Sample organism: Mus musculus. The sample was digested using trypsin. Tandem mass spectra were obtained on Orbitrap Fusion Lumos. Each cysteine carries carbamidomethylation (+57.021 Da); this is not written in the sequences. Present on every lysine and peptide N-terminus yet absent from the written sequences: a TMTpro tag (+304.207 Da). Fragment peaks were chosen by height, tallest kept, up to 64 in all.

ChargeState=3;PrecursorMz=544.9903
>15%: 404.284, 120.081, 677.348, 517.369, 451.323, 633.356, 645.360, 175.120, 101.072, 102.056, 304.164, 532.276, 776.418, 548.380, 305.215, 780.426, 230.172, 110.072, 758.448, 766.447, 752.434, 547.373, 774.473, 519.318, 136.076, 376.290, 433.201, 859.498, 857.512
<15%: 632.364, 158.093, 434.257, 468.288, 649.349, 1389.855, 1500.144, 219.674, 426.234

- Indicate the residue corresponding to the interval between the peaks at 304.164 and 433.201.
  The gap is 129.037, which matches glutamate (E), residue mass 129.043.

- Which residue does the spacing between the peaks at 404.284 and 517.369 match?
  Observed 113.085, residue mass 113.084, matched to leucine or isoleucine (L/I).

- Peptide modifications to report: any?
  No reportable modification.

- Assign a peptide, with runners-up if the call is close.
  VLQETILVEER
Est. probability: 99%

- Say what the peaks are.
  * 175.120 = y1
* 304.164 = y2
* 433.201 = y3
* 532.276 = y4
* 645.360 = y5
* 758.448 = y6
* 859.498 = y7
* 404.284 = b1
* 517.369 = b2
* 774.473 = b4
* 158.093 = y1-NH3
* 857.512 = b5-H2O
* 376.290 = a1
* 101.072 = imm. Q
* 102.056 = imm. E
* 305.215 = tag ion